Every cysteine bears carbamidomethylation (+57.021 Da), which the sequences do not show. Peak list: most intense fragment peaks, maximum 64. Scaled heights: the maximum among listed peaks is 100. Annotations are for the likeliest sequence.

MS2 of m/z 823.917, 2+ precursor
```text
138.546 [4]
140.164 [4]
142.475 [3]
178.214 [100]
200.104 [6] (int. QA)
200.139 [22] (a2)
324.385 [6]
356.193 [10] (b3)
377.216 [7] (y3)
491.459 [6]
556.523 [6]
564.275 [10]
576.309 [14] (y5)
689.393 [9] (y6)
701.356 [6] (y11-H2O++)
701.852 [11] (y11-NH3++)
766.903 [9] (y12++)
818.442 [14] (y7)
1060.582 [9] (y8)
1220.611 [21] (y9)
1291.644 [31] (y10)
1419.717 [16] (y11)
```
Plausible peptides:
#1 NIQACK(gg)ELAQTTR [0.99]
PTMs: a diglycine remnant of ubiquitin on K6; Formula: C66H115N23O24S; Intensity explained: 57%; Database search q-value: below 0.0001; Protein: T-complex protein 1 subunit theta (CCT8, P50990); Location: 32-44; Protein's organism: Homo sapiens

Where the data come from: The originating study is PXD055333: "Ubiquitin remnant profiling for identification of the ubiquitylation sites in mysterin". Sample origin: Homo sapiens. Recorded for this sample: strain: HEK293T; material: cells; genotype: mysterin wild type overexpression; extract: K-ε-GG ubiquitin remnant peptide enrichment. The protein sample was treated with trypsin for digestion. The spectra come from Orbitrap Fusion Lumos, and fragmentation was by HCD.